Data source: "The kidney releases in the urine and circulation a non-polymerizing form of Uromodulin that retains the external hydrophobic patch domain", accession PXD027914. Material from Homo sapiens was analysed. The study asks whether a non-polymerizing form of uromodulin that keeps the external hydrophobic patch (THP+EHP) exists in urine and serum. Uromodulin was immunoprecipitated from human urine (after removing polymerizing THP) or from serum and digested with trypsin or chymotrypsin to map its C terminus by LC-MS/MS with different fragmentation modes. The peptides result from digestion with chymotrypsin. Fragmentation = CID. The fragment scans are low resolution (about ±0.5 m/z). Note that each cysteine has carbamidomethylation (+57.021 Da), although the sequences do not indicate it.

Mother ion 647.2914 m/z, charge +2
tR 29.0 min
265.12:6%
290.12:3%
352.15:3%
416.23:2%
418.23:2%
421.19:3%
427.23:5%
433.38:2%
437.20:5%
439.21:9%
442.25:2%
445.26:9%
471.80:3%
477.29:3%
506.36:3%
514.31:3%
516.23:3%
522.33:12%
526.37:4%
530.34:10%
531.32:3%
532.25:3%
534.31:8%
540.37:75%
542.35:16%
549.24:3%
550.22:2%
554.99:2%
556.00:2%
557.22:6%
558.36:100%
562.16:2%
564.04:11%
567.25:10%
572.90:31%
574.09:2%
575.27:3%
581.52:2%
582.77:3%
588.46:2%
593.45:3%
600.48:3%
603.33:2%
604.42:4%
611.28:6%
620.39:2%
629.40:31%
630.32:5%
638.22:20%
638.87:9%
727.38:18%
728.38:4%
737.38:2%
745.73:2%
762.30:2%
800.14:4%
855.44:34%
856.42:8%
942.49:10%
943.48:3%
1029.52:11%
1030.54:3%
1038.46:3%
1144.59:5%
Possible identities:
1. VRADDGLQSSDM (99%)
Mods: none; Theoretical neutral mass: 1292.5667 Da; Error: +1.2 ppm; Bond coverage: 8 of 11; From protein: Protocadherin Fat 4 (FAT4, Q6V0I7); Residues: 1814-1825
Peaks accounted for:
y2: 265.12
y3: 352.15
y4-H2O: 421.19
y4: 439.21
b4: 442.25
b5-NH3: 540.37
y5-H2O: 549.24
b5: 557.22
y5: 567.25
b11²⁺: 572.90
p-H2O²⁺: 638.22
b7: 727.38
b7 iso1: 728.38
y7: 737.38
b8: 855.44
b8 iso1: 856.42
b9: 942.49
b9 iso1: 943.48
b10: 1029.52
b10 iso1: 1030.54
y10: 1038.46
b11: 1144.59